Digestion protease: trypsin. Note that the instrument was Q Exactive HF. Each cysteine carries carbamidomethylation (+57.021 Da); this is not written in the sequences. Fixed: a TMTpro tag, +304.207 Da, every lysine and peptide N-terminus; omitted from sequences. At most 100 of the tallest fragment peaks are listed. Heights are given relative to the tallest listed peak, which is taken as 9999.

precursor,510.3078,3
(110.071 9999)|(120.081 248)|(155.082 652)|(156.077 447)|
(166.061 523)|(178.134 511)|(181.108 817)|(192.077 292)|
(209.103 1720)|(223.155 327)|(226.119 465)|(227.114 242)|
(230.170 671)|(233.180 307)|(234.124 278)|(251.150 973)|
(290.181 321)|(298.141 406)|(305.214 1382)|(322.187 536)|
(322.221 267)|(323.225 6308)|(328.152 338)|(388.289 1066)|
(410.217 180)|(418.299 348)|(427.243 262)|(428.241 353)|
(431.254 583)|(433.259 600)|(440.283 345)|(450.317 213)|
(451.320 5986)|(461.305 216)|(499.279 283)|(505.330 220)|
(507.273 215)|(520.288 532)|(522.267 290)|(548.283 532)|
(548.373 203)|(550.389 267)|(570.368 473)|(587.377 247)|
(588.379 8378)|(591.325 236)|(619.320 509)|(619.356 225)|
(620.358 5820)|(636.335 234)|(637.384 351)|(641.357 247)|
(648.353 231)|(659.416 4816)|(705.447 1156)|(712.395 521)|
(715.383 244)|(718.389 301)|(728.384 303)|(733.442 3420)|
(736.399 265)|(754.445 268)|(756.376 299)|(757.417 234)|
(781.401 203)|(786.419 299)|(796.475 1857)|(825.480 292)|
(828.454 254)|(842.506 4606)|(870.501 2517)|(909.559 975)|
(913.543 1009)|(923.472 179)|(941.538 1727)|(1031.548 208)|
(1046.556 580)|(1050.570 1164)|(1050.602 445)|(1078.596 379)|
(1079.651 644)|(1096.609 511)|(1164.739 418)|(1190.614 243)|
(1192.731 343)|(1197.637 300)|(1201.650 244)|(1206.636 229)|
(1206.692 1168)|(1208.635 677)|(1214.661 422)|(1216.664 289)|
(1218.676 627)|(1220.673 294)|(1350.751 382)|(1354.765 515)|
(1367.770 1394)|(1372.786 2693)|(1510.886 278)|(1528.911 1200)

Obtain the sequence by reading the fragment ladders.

The neutral mass is 1527.902 Da for the 3+ precursor at m/z 510.3078.

y series | from C-terminus | start H2O + H+ (19.018):
y1 451.320: +432.302 = K(+304.21)
y2 588.379: +137.059 = H
y3 659.416: +71.037 = A
y4 796.475: +137.059 = H
y5 909.559: +113.084 = L/I
From the last y ion to the intact peptide (MH+): 619.35 = an unassigned stretch

Stepping through the b ions from the N-terminus, beginning from a proton (1.007):
b1 418.299: +417.292 = L/I with the terminal +304.21
b2 505.330: +87.031 = S
b3 620.358: +115.028 = D
b4 733.442: +113.084 = L/I
b5 870.501: +137.059 = H
b6 941.538: +71.037 = A
b7 1078.596: +137.058 = H
Delta (MH+ - H2O - last b): 432.30 = K(+304.21)

Answer: the peptide is LSDLHAHK, with calculated mass 1527.902 Da. The steps do not tell L from I, so the letters chosen there are not shown by the ladders.

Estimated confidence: 0.99
Ions assigned:
y1 451.320
y2 588.379
y3 659.416
y4 796.475
y5 909.559
b1 418.299
b2 505.330
b3 620.358
b4 733.442
b5 870.501
b6 941.538
b7 1078.596
y2-H2O 570.368
a4 705.447
a5 842.506
a6 913.543
a7 1050.602
parent 1528.911
internal HA-CO 181.108
internal HA 209.103
internal LH-CO 223.155
internal LH 251.150
internal LHA 322.187
immonium H 110.071
tag ion 305.214